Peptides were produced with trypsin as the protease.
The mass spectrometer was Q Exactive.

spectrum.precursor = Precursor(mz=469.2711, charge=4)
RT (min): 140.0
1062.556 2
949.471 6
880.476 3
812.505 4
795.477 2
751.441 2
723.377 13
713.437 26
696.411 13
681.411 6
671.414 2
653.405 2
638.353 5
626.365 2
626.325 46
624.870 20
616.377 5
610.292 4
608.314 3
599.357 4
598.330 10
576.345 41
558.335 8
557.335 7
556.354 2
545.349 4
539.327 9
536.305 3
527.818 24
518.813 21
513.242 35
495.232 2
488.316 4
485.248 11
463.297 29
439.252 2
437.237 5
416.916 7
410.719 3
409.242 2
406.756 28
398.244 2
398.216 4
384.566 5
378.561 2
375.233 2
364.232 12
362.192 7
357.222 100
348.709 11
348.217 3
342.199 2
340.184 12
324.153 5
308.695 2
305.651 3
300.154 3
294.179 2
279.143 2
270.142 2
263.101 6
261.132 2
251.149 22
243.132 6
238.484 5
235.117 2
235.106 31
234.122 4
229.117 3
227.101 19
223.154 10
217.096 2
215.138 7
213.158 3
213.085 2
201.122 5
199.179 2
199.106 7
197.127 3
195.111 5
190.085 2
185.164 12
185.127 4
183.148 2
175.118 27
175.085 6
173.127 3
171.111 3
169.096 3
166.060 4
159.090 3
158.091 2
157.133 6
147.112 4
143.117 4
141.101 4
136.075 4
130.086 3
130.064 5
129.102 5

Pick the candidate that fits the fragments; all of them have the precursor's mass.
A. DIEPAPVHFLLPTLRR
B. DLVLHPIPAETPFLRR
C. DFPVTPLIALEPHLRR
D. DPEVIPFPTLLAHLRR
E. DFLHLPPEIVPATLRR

Which one? E, DFLHLPPEIVPATLRR.

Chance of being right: 0.99
Matched peaks: 175.12 y1 | 545.35 y4 | 308.70 y5²⁺ | 713.44 y6 | 357.22 y6²⁺ | 238.48 y6³⁺ | 812.51 y7 | 406.76 y7²⁺ | 463.30 y8²⁺ | 527.82 y9²⁺ | 576.35 y10²⁺ | 384.57 y10³⁺ | 624.87 y11²⁺ | 416.92 y11³⁺ | 681.41 y12²⁺ | 263.10 b2 | 513.24 b4 | 626.33 b5 | 723.38 b6 | 362.19 b6²⁺ | 410.72 b7²⁺ | 949.47 b8 | 1062.56 b9 | 158.09 y1-NH3 | 599.36 y5-NH3 | 696.41 y6-NH3 | 348.22 y6-H2O²⁺ | 348.71 y6-NH3²⁺ | 795.48 y7-NH3 | 398.24 y7-NH3²⁺ | 518.81 y9-H2O²⁺ | 495.23 b4-H2O | 608.31 b5-H2O | 235.11 a2 | 485.25 a4 | 598.33 a5 | 141.10 internal-PA-CO | 169.10 internal-PA | 185.16 internal-IV-CO | 195.11 internal-PP | 197.13 internal-VP | 199.11 internal-PE-CO | 213.16 internal-IV | 215.14 internal-TL | 223.15 internal-LH-CO | 227.10 internal-PE | 243.13 internal-EI | 251.15 internal-LH | 270.14 internal-PAT | 324.15 internal-PPE | 340.18 internal-PEI | 342.20 internal-EIV | 364.23 internal-LHL | 398.22 internal-FLH | 437.24 internal-LPPE | 439.25 internal-PEIV | 536.31 internal-PPEIV | 539.33 internal-PATLR